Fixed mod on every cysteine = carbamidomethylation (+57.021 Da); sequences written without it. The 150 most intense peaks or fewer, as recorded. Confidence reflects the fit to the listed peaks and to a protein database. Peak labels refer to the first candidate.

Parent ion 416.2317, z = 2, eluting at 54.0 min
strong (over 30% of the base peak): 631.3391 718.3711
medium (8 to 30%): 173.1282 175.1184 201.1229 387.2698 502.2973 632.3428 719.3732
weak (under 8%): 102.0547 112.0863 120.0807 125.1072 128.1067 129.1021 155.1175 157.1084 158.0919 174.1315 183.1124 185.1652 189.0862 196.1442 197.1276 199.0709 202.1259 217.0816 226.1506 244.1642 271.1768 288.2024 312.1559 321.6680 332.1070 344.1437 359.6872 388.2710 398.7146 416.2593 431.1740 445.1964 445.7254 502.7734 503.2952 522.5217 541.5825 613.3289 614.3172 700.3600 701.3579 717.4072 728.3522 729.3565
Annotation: 175.1184 (y1); 288.2024 (y2); 387.2698 (y3); 502.2973 (y4); 631.3391 (y5); 718.3711 (y6); 359.6872 (y6^2); 201.1229 (b2); 445.1964 (b4); 157.1084 (y1-H2O); 158.0919 (y1-NH3); 271.1768 (y2-NH3); 613.3289 (y5-H2O); 614.3172 (y5-NH3); 700.3600 (y6-H2O); 183.1124 (b2-H2O); 312.1559 (b3-H2O); 173.1282 (a2); 189.0862 (int SE-CO); 199.0709 (int SE-H2O); 217.0816 (int SE); 332.1070 (int SED); 344.1437 (int EDV); 431.1740 (int SEDV); 102.0547 (immonium E); 112.0863 (immonium R-NH3); 174.1315 (a2 M+1); 202.1259 (b2 M+1); 388.2710 (y3 M+1); 632.3428 (y5 M+1); 701.3579 (y6-H2O M+1); 719.3732 (y6 M+1)
Proposed peptide: ISEDVLR [0.99]
Modifications: none | Molecular formula: C35H62N10O13 | Share of listed intensity explained: 94% | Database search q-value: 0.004 | Measured neutral mass: 830.449 Da | Order taken from the database: none

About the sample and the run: The digest was prepared with trypsin. Mass spectrometer: Orbitrap Exploris 480. Fragmentation method: HCD.